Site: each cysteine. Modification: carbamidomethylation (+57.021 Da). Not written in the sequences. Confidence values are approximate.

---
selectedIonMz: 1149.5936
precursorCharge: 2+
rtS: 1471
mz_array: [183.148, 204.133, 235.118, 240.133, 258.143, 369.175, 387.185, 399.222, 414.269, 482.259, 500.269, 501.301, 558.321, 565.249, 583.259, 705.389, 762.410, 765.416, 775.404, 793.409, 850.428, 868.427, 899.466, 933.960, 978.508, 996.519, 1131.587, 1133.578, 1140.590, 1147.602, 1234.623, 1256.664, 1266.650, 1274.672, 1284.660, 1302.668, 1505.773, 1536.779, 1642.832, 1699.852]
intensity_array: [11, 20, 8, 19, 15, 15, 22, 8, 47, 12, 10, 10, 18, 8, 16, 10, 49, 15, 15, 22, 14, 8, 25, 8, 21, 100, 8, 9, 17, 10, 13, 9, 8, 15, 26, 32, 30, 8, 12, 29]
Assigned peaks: 204.133 -> y2 +GK, 414.269 -> y4 +PI, 501.301 -> y5 +S, 558.321 -> y6 +G, 705.389 -> y7 +F, 762.410 -> y8 +G, 899.466 -> y9 +H, 996.519 -> y10 +P, 1133.578 -> y11 +H, 1234.623 -> y12 +T, 1505.773 -> y15 +GTL, 1642.832 -> y16 +H, 1699.852 -> y17 +G, 258.143 -> b2 +EK, 387.185 -> b3 +E, 500.269 -> b4 +L, 793.409 -> b7 +VGH, 1302.668 -> b12, 1536.779 -> b14 +PH, 978.508 -> y10-H2O, 240.133 -> b2-H2O, 369.175 -> b3-H2O, 482.259 -> b4-H2O, 775.404 -> b7-H2O, 1147.602 -> b11-H2O, 1284.660 -> b12-H2O, 933.960 -> b18-H2O++, 765.416 -> a7, 1274.672 -> a12, 1140.590 -> precursor-H2O++, 235.118 -> int HP, 399.222 -> int ELVG, 583.259 -> int PHGFGS
Leading candidate: EKELVGHGTLTHPHGFGSPIGK, probability 0.99
Mass error: -8.3 ppm
Intensity explained: 91%
Backbone bonds with an ion: 16 of 21
Observed mass: 2297.173 Da
Stretches of unproven order: E1-K2, G8-L10, P19-I20, G21-K22

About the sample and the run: The sample analysed here came from Flavobacterium johnsoniae UW101. Recorded for this sample: strain: UW101; material: soluble fraction; extract: SDS-PAGE gel bands, trypsin digest. Proteolytic enzyme: trypsin. Spectra were acquired on Orbitrap Fusion Lumos.